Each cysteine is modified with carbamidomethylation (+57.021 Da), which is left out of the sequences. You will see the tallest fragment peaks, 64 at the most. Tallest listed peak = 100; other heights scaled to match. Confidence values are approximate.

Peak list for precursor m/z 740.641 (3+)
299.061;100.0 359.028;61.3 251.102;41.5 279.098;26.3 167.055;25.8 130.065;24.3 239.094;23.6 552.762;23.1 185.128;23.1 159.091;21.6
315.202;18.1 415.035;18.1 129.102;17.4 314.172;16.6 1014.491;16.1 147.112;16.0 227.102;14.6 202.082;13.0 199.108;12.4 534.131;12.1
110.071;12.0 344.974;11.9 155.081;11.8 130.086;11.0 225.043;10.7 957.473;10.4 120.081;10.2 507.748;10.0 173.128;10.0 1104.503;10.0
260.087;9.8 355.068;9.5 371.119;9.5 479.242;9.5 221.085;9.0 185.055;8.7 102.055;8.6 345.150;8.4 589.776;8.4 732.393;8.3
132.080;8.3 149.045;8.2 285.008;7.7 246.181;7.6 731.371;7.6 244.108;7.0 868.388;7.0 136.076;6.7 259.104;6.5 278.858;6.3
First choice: SDGEPCCDWVGPEGSGHFVK
Estimated confidence: 90%
Also possible: -
Modifications: only the fixed ones; Molecular formula: C94H134N26O33S2; Calculated mass: 2218.9048 Da; Matched intensity: 25%; Cleavages seen: 6 of 19; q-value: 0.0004; Protein: 6-phosphogluconate dehydrogenase, decarboxylating (DASC09_037920, A0AAV5QPG0); Observed mass: 2218.901 Da
Ion assignments: {"102.055": "imm. E", "110.071": "imm. H", "120.081": "imm. F", "129.102": "y1-H2O", "130.086": "y1-NH3", "147.112": "y1", "159.091": "imm. W", "185.055": "b2-H2O", "202.082": "GSG internal", "246.181": "y2", "260.087": "b3", "371.119": "b4-H2O", "479.242": "y9(2+)", "507.748": "y10(2+)", "731.371": "y7", "957.473": "y9", "1014.491": "y10"}

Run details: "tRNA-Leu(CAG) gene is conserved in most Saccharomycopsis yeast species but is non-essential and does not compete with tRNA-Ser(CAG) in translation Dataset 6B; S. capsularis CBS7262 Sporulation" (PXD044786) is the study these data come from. The sample derives from Saccharomycopsis capsularis. Proteins were proteolysed with trypsin. The measurements used Q Exactive as the mass spectrometer and HCD for fragmentation.